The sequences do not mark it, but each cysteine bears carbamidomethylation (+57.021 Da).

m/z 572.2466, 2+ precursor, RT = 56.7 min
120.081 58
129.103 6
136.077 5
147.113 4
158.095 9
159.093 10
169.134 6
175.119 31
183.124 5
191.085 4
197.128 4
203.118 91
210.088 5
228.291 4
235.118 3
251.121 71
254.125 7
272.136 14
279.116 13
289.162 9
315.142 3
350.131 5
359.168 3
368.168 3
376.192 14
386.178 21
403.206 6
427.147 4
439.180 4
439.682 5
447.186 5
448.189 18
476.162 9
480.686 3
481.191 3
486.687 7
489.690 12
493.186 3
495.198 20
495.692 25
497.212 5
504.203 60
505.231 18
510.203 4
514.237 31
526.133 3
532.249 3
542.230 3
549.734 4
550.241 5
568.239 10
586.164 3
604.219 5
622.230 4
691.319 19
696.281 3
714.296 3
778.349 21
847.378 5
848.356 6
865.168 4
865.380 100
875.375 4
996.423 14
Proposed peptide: FMSSWESNR [very strong]
Mods: none; Calculated monoisotopic mass: 1142.4815 Da; Error: -2.5 ppm; Bond coverage: 7 of 8; Neutral mass: 1142.479 Da; Order not fixed by the main ion series: W5-E6
Assigned peaks: 120.081 = F immonium, 158.095 = y1-NH3, 159.093 = W immonium, 175.119 = y1, 251.121 = a2, 272.136 = y2-NH3, 279.116 = b2, 289.162 = y2, 359.168 = y3-NH3, 376.192 = y3, 691.319 = y5, 778.349 = y6, 847.378 = y7-H2O, 848.356 = y7-NH3, 865.380 = y7, 996.423 = y8

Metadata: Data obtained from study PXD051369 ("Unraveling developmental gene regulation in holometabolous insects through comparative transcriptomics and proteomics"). The sample was sourced from Bombyx mori. Conditions of this sample: material: whole animal; time: egg, freshly laid (white); stage: egg. Proteolysis was carried out with trypsin. The measurements used Orbitrap Exploris 480 as the mass spectrometer and HCD for fragmentation.